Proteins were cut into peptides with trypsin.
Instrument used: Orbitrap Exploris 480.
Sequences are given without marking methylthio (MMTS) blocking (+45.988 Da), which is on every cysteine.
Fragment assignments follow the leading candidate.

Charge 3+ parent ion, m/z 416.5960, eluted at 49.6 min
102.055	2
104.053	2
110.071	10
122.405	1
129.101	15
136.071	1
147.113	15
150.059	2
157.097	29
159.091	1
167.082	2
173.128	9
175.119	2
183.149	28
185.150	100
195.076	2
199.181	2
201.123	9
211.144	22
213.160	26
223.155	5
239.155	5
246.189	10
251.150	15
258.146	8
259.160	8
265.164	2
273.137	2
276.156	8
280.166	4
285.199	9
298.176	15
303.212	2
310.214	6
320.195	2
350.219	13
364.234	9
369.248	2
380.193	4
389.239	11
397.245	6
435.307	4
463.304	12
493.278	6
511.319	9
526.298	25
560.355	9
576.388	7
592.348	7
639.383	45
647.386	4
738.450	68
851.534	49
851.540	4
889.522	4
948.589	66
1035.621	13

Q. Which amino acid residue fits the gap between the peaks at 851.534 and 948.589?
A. Peak-to-peak difference 97.055; matches proline (P), residue mass 97.053.

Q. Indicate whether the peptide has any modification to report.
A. No modification to report.

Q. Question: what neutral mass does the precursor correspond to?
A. Mass (neutral) 1246.766 Da, computed as (m/z − 1.00728) × 3.

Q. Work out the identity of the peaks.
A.
147.113  y1
276.156  y2
389.239  y3
526.298  y4
639.383  y5
320.195  y5^2+
738.450  y6
851.534  y7
948.589  y8
1035.621  y9
213.160  b2
397.245  b4
129.101  y1-18
258.146  y2-18
369.248  a4
173.128  int LS-28
183.149  int PL-28
201.123  int LS
211.144  int PL
223.155  int LH-28
251.150  int LH
280.166  int LSP-18
298.176  int LSP
310.214  int PLV
350.219  int VLH
364.234  int LHI
380.193  int HIE
463.304  int LVLH
493.278  int LHIE
560.355  int PLVLH
102.055  E immonium
110.071  H immonium

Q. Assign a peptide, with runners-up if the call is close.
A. VLSPLVLHIEK
Confidence: confident, 99%
Close rivals: none in contention